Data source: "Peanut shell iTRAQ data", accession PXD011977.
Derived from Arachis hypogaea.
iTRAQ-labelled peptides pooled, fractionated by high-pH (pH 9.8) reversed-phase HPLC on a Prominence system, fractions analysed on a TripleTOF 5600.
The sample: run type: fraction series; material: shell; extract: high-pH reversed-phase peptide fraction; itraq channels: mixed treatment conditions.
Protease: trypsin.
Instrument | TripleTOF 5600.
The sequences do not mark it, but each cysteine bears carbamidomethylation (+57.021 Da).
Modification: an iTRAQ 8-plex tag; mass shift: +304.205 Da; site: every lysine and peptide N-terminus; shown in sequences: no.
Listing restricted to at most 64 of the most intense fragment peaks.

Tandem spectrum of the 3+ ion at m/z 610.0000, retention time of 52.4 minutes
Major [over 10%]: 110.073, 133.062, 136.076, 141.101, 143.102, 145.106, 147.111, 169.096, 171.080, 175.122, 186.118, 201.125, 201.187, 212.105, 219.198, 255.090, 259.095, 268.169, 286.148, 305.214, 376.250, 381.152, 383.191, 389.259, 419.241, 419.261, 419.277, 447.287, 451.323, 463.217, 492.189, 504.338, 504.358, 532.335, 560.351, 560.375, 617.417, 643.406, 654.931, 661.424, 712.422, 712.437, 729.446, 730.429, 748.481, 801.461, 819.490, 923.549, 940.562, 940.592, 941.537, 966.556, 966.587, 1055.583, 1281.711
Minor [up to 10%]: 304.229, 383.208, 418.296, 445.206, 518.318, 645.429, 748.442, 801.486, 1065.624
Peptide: AALTSAFVTDFPAVN [very strong, 99%]
Modifications: only the fixed ones | Chemical formula: C77[13C]7H130N19[15N]O25 | Theoretical neutral mass: 1826.9721 Da | Precursor error: +3.3 ppm | Share of listed intensity explained: 32% | Bond coverage: 10 of 14 | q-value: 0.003
What each peak is: 133.06 [y1 +N]; 376.25 [b1 +A]; 447.29 [b2 +A]; 560.38 [b3 +L]; 661.42 [b4 +T]; 748.44 [b5 +S]; 819.49 [b6 +A]; 966.56 [b7 +F]; 1065.62 [b8 +V]; 1281.71 [b10 +TD]; 383.19 [y4-NH3]; 643.41 [b4-H2O]; 730.43 [b5-H2O]; 801.49 [b6-H2O]; 268.17 [internal PAV]; 463.22 [internal FVTD]; 305.21 [intact tag]